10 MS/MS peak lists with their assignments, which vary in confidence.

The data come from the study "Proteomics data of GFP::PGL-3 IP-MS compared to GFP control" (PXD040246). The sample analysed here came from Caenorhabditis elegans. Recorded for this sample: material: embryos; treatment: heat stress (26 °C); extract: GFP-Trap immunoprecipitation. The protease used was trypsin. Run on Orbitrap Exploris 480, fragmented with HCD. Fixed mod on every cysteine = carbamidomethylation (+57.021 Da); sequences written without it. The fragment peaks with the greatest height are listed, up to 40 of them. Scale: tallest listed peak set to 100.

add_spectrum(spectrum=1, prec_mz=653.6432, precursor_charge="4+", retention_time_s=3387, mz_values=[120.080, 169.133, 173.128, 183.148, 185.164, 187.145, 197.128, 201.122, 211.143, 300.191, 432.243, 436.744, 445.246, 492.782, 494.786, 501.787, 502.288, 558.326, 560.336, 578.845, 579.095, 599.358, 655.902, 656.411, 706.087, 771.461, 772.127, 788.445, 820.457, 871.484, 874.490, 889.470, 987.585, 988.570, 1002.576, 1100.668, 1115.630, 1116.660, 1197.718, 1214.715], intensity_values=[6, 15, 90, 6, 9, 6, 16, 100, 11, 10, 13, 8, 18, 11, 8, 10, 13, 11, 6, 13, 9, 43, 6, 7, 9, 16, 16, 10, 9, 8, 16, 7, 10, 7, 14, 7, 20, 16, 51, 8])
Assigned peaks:
y(4)+: 432.243
y(5)+: 560.336
y(8)+: 874.490
y(9)+: 987.585
y(10)+: 1100.668
y(11)+: 1197.718
y(11)++: 599.358
y(12)++: 655.902
y(21)+++: 706.087
y(23)+++: 771.461
y(23)++++: 578.845
b(2)+: 201.122
b(3)+: 300.191
a(2)+: 173.128
internal VP-CO: 169.133
internal IP-CO: 183.148
internal VP: 197.128
internal IP: 211.143
y(23)++++ isotope: 579.095
Proposed peptide: TVVPVVGGHAGITIIPLLSQVKPSTK, highly likely
Calculated monoisotopic mass: 2610.5473 Da; Protein match: Malate dehydrogenase, mitochondrial (mdh-2, O02640); Position in protein: 196-221; Stretches of unproven order: T1-V2, P4-V5, V6-I14, S19-V21, P23-K26

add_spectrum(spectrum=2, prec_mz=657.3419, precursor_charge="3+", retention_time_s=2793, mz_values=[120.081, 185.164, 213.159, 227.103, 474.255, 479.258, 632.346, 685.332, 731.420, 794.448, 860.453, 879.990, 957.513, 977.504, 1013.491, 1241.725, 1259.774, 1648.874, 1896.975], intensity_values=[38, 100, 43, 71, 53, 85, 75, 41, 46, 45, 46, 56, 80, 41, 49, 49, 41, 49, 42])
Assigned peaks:
y(5)+: 632.346
y(6)+: 731.420
y(7)+: 860.453
y(8)+: 957.513
y(8)++: 479.258
b(9)+: 1013.491
immonium F: 120.081
Proposed peptide: EKTHIADFAPEVAWVTR, highly likely
Calculated monoisotopic mass: 1969.0058 Da; Protein match: proline--tRNA ligase (pars-1, Q22620); Position in protein: 165-181; Stretches of unproven order: E1-A9, A13-R17

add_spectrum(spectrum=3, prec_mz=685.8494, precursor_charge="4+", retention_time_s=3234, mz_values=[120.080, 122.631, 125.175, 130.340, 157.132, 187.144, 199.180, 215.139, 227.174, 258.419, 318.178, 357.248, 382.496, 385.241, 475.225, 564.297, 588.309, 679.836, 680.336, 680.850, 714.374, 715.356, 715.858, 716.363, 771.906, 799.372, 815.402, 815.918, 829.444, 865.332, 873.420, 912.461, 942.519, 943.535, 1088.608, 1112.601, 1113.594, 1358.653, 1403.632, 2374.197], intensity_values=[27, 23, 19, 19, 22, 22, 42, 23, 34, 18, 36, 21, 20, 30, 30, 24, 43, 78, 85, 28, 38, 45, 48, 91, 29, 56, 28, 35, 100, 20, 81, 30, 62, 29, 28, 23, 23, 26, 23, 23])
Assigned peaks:
y(11)+: 1358.653
y(11)++: 679.836
y(12)++: 715.356
y(13)++: 771.906
y(14)++: 815.402
b(7)+: 799.372
b(8)+: 912.461
y(11)++ isotope: 680.336
y(12)++ isotope: 715.858
Proposed peptide: RPDIMDALAQSIAPSIYEHDDVKR, highly likely
Calculated monoisotopic mass: 2739.3650 Da; Protein match: DNA replication licensing factor mcm-4 (mcm-4, Q95XQ8); Position in protein: 414-437; Stretches of unproven order: R1-A7, A9-Q10, P14-R24

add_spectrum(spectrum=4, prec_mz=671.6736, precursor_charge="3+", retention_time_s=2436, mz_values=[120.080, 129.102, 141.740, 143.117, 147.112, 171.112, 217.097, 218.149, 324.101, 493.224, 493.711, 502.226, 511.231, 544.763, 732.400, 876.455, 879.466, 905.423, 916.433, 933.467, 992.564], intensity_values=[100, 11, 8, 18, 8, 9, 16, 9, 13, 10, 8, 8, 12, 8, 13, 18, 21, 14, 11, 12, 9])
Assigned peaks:
y(1)+: 147.112
y(2)+: 218.149
y(6)+: 732.400
y(7)+: 879.466
y(16)++: 876.455
y(17)++: 933.467
b(10)++: 511.231
y(1)-H2O+: 129.102
b(10)-H2O++: 502.226
immonium F: 120.080
Proposed peptide: FNGGGHINHSIFWTNLAK, highly likely
Calculated monoisotopic mass: 2012.0017 Da; Stretches of unproven order: G3-S10, W13-L16

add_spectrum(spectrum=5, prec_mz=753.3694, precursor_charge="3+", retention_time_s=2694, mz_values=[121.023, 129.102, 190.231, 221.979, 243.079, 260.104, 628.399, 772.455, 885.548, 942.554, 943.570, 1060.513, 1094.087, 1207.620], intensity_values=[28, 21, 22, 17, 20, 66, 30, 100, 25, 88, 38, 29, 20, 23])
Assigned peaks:
y(6)+: 628.399
y(8)+: 772.455
y(9)+: 885.548
y(10)+: 942.554
b(2)+: 260.104
y(1)-H2O+: 129.102
Proposed peptide: VCPAPCEGACTLGIGSPAVTIK, about even

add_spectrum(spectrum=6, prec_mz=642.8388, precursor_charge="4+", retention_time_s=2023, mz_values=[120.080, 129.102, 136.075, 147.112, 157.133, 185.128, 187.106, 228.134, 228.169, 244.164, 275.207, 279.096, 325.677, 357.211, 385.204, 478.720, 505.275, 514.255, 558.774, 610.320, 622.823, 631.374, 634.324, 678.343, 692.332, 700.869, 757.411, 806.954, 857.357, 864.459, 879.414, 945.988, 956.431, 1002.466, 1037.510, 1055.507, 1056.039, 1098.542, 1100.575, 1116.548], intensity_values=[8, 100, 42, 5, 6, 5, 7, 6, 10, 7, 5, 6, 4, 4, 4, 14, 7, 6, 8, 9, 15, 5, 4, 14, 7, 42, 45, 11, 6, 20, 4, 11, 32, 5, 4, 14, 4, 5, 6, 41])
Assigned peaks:
y(1)+: 147.112
y(2)+: 275.207
y(5)+: 631.374
y(10)+: 1116.548
y(10)++: 558.774
y(11)++: 622.823
y(13)++: 700.869
y(14)++: 757.411
y(14)+++: 505.275
y(16)++: 864.459
y(17)++: 945.988
y(19)++: 1056.039
b(2)+: 228.169
b(3)+: 357.211
b(6)+: 678.343
b(8)+: 956.431
b(8)++: 478.720
b(9)+: 1055.507
y(1)-H2O+: 129.102
y(9)-NH3+: 1002.466
y(10)-H2O+: 1098.542
internal YD: 279.096
internal DVLG: 385.204
immonium Y: 136.075
Proposed peptide: VKETGYYDVLGVKPDASDNELKK, highly likely
Calculated monoisotopic mass: 2567.3119 Da; Protein match: DNaJ domain (Prokaryotic heat shock protein) (dnj-12, O45502); Position in protein: 2-24; Stretches of unproven order: V1-K2, G5-Y6, G11-V12, P14-D18, N19-L21

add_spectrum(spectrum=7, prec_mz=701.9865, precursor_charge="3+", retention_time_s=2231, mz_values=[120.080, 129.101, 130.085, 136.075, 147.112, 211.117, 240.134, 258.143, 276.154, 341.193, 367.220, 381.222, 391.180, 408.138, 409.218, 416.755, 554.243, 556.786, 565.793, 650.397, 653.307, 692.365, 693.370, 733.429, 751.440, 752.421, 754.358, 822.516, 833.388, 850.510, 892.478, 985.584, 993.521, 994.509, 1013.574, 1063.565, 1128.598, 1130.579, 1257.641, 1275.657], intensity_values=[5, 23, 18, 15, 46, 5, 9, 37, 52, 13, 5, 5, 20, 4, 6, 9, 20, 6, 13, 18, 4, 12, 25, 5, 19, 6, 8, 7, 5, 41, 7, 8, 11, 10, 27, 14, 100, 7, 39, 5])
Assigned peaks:
y(1)+: 147.112
y(7)+: 833.388
y(1)-H2O+: 129.101
y(1)-NH3+: 130.085
Proposed peptide: IAEVDNLEEEEEDDEVVK, about even

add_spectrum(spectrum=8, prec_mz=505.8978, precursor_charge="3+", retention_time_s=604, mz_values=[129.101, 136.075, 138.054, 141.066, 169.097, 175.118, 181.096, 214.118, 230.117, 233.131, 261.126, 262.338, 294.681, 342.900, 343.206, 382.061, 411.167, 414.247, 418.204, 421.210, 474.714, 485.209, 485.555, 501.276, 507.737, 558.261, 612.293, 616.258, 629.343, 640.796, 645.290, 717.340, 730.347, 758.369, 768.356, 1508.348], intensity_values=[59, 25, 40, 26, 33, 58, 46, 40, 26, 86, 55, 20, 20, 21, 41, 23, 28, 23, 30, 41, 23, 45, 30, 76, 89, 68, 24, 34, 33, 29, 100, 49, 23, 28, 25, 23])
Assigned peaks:
y(1)+: 175.118
y(3)+: 343.206
y(4)+: 414.247
y(5)+: 501.276
y(6)+: 629.343
y(7)+: 758.369
b(7)+: 485.209
b(6)-NH3+: 411.167
Proposed peptide: QGGGGAGGSEEQSAPAR, highly likely
Calculated monoisotopic mass: 1514.6710 Da; Protein match: Eukaryotic translation initiation factor 3 subunit A (egl-45, P34339); Position in protein: 1007-1023; Stretches of unproven order: Q1-G7, G8-E10, P15-A16

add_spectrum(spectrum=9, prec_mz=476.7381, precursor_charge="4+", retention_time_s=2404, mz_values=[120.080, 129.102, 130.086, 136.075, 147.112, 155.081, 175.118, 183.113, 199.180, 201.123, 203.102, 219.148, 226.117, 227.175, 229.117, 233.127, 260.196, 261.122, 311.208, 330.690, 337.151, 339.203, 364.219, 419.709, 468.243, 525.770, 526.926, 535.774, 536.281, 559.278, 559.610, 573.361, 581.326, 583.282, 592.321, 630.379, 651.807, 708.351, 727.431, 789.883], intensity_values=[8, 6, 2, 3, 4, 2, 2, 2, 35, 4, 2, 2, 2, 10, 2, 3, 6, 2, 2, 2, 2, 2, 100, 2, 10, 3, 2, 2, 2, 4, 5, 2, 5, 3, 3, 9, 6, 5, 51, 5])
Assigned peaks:
y(1)+: 175.118
y(5)++: 330.690
y(8)++: 525.770
y(9)++: 583.282
y(10)++: 651.807
y(11)++: 708.351
y(12)++: 789.883
y(12)+++: 526.926
y(13)+++: 559.278
y(13)++++: 419.709
b(2)+: 229.117
a(2)+: 201.123
immonium F: 120.080
immonium Y: 136.075
y(13)+++ isotope: 559.610
Proposed peptide: IDPYLHDFQDEISRR, almost certain
Calculated monoisotopic mass: 1902.9224 Da; Protein match: 1,4-alpha-glucan branching enzyme (CELE_T04A8.7, Q22137); Position in protein: 15-29; Stretches of unproven order: I1-D2, F8-D10, E11-R14

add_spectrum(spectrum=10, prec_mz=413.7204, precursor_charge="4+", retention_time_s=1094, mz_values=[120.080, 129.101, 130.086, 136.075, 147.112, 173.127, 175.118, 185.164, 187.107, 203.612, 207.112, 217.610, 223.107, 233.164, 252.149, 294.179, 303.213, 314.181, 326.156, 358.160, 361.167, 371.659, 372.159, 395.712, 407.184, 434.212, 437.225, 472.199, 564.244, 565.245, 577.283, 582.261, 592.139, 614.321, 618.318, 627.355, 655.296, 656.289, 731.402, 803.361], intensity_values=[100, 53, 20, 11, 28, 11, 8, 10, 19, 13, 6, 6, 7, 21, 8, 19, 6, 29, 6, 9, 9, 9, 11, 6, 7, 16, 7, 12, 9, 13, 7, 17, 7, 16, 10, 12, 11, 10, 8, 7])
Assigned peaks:
y(1)+: 175.118
y(2)+: 303.213
y(4)++: 252.149
y(5)+: 618.318
y(6)+: 731.402
y(11)+++: 437.225
b(7)++: 395.712
a(2)+: 187.107
Proposed peptide: DVKPHNVMIDAEKR, highly likely
Calculated monoisotopic mass: 1650.8512 Da; Protein match: Casein kinase II subunit alpha (kin-3, P18334); Position in protein: 155-168; Stretches of unproven order: D1-K3, P4-V7, A11-E12